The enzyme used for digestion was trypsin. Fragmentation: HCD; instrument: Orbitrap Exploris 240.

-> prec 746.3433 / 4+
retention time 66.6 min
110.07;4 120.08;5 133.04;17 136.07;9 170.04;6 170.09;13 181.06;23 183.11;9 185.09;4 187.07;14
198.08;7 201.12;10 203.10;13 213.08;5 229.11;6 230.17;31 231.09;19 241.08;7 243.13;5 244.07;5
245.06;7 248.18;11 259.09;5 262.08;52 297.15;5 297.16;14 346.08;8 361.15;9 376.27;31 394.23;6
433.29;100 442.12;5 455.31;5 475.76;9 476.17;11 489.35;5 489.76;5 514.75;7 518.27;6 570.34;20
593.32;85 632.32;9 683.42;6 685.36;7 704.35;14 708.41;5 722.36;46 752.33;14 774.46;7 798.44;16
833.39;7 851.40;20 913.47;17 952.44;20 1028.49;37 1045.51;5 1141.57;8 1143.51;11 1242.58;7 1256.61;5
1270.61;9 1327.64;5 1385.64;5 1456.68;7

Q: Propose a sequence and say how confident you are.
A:
#1 NM(ox)VDPK(tmt)DIDDDLEGEVTEEC(cam)GK(tmt)	0.99

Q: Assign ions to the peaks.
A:
Imm-C(cam): 133.04
int VT-H2O: 183.11
int DP-CO: 185.09
int EG: 187.07
b(2)-CH4SO: 198.08
int VT: 201.12
int TE-CO: 203.10
int DP: 213.08
int DI: 229.11
whole tag: 230.17
int TE: 231.09
int EE-H2O: 241.08
int LE: 243.13
b(2)-H2O: 244.07
b(2)-NH3: 245.06
int EE: 259.09
b(2): 262.08
b(3)-CH4SO: 297.15
y(3)++: 297.16
int DDD: 346.08
b(3): 361.15
y(1): 376.27
y(2): 433.29
int PK(tmt): 455.31
b(4): 476.17
int DPK(tmt): 570.34
y(3): 593.32
int PK(tmt)DI: 683.42
int DPK(tmt)D: 685.36
y(4)-H2O: 704.35
y(4): 722.36
b(11)++: 752.33
int PK(tmt)DID: 798.44
y(5)-H2O: 833.39
y(5): 851.40
int PK(tmt)DIDD: 913.47
y(6): 952.44
b(7): 1045.51

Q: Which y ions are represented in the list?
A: y1, y2, y3, y4, y5 and y6.

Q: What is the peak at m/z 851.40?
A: The signal at m/z 851.40 corresponds to y(5), namely the last 5 residues (EECGK), charge 1+.